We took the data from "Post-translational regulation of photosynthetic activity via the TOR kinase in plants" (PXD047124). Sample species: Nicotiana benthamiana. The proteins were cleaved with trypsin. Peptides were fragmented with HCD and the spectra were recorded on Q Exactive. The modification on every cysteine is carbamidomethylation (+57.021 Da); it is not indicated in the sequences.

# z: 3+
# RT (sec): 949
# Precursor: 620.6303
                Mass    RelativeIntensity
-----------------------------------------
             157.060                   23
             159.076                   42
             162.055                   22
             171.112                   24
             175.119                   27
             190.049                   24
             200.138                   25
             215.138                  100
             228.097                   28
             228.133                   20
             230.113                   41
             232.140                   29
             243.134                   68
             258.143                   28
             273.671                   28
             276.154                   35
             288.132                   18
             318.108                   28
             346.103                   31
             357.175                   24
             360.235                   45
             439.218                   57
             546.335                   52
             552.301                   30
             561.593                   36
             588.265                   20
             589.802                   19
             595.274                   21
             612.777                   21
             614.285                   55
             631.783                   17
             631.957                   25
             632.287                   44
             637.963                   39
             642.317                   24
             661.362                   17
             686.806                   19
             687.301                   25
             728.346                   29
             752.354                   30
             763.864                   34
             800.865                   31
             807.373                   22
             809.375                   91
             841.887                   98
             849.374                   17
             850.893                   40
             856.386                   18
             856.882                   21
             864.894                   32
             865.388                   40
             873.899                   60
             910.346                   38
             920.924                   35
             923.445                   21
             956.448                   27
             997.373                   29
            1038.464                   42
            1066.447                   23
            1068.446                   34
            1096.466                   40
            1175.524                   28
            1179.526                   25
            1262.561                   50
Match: IENLQSHDNQEIYEK
Reliability: 99%
Molecular formula: C79H122N22O30
Monoisotopic mass: 1858.8697 Da
Precursor mass error: -0.3 ppm
Intensity explained: 40%
Backbone bonds with an ion: 11 of 14
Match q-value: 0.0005
Precursor neutral mass: 1858.869 Da
Order not fixed by the main ion series: L4-Q5, N9-Q10, E14-K15
Matched peaks: [(215.138, "a2"), (243.134, "b2"), (258.143, "y2-H2O"), (276.154, "y2"), (357.175, "b3"), (439.218, "y3"), (552.301, "y4"), (588.265, "y9++"), (631.783, "y10++"), (686.806, "y11-H2O++"), (687.301, "y11-NH3++"), (752.354, "y12++"), (800.865, "y13-NH3++"), (809.375, "y13++"), (864.894, "y14-H2O++"), (865.388, "y14-NH3++"), (873.899, "y14++"), (923.445, "y7"), (1038.464, "y8"), (1175.524, "y9"), (1179.526, "b10"), (1262.561, "y10")]